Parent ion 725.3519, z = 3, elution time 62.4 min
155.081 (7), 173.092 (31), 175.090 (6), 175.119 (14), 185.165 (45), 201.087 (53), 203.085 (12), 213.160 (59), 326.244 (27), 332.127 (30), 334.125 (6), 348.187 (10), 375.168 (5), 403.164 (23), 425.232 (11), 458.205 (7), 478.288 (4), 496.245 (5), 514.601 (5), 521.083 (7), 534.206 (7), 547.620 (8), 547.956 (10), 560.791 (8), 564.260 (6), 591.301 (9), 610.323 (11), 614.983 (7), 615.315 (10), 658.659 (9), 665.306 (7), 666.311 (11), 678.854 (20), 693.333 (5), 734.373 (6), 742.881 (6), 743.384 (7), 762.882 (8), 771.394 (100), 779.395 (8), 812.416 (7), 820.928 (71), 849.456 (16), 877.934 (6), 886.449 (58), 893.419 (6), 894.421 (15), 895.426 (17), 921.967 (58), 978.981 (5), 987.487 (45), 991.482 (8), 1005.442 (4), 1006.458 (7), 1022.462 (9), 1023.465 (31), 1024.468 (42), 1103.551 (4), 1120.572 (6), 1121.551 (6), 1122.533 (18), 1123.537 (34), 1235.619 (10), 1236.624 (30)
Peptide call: AEMAMVGQHVGVDIEEFRR (0.99)
Modifications: none
Calculated monoisotopic mass: 2173.0408 Da
Matched intensity: 58%
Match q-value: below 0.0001
Protein: RNA polymerase sigma factor RpoD (rpoD, A1B9E4)
Organism: Paracoccus denitrificans
Residues whose order the peaks leave open: A1-E2, G11-D13, I14-E16, F17-R18
Fragment ions:
175.12	y1
478.29	y3
849.46	y6
425.23	y6 2+
1120.57	y9
560.79	y9 2+
610.32	y10 2+
678.85	y11 2+
742.88	y12 2+
771.39	y13 2+
820.93	y14 2+
886.45	y15 2+
921.97	y16 2+
614.98	y16 3+
987.49	y17 2+
658.66	y17 3+
201.09	b2
332.13	b3
403.16	b4
534.21	b5
1103.55	y9-NH3
734.37	y12-NH3 2+
762.88	y13-NH3 2+
812.42	y14-NH3 2+
877.93	y15-NH3 2+
978.98	y17-NH3 2+
173.09	a2
375.17	a4
175.09	int(MA-CO)
203.09	int(MA)
334.13	int(MAM)
615.32	y16 3+ isotope
743.38	y12 2+ isotope
Probably co-isolated: VLLVEDLTTDGGSK [z=2] - b2 213.16, b3 326.24, y4 348.19, y6 564.26, y7 665.31, y9 893.42, y10 1022.46

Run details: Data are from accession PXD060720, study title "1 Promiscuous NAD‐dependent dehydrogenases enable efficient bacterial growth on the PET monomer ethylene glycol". Biological source: Paracoccus denitrificans SD1. Sample details: material: cells. The proteins underwent trypsin digestion. For these measurements the instrument was Orbitrap Exploris 480 and fragmentation was done by HCD.